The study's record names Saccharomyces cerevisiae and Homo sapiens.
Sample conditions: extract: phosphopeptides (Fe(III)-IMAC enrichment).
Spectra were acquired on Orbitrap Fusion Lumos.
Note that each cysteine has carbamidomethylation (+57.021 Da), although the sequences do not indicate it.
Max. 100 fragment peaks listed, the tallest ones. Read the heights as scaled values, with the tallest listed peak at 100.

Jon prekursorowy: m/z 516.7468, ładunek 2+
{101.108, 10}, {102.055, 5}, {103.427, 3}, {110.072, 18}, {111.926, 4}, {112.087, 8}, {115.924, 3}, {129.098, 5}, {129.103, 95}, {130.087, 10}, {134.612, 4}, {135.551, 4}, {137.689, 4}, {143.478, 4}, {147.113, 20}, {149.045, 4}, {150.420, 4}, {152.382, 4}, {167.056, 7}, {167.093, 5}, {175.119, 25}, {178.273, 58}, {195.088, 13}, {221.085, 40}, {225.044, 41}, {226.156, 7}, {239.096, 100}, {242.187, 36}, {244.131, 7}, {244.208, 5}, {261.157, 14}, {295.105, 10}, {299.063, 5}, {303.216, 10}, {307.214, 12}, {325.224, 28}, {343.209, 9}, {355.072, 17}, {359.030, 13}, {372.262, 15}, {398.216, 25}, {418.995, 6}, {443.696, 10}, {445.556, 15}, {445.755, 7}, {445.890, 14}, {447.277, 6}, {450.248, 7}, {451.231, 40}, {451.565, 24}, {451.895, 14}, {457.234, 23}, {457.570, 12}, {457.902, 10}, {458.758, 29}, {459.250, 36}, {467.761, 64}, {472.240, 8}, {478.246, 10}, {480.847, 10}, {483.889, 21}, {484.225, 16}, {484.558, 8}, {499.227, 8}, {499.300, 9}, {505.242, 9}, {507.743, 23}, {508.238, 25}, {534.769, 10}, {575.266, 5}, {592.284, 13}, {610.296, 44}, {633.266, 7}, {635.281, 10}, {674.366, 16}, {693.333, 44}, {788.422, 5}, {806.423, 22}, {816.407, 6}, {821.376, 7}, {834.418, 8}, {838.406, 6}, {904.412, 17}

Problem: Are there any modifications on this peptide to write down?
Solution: Yes, the following: phosphorylation on T3.

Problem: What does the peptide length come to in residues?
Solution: It has 8 residues.

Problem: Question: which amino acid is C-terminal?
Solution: Residue: lysine (K).

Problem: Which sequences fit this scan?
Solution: KLT[+79.9663]PDHNK
P(correct): 0.99

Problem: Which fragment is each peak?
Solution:
m/z 101.11: a1
m/z 110.07: imm. H
m/z 129.10: y1-H2O
m/z 130.09: y1-NH3
m/z 147.11: y1
m/z 242.19: b2
m/z 244.13: y2-NH3
m/z 261.16: y2
m/z 325.22: b3-H3PO4
m/z 398.22: y3
m/z 443.70: b7 2+
m/z 467.76: parent-H3PO4 2+
m/z 507.74: parent-H2O 2+
m/z 508.24: parent-NH3 2+
m/z 592.28: y5-H2O
m/z 610.30: y5
m/z 635.28: b5
m/z 674.37: b6-H3PO4
m/z 693.33: y6-H3PO4
m/z 806.42: y7-H3PO4

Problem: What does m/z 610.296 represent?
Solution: The m/z 610.296 peak is y5, meaning the last 5 residues (PDHNK), charge 1+.

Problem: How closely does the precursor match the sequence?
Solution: From the calculated m/z, 516.7473, an error of -1.0 ppm follows.

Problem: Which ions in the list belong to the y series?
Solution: y1, y2, y3 and y5.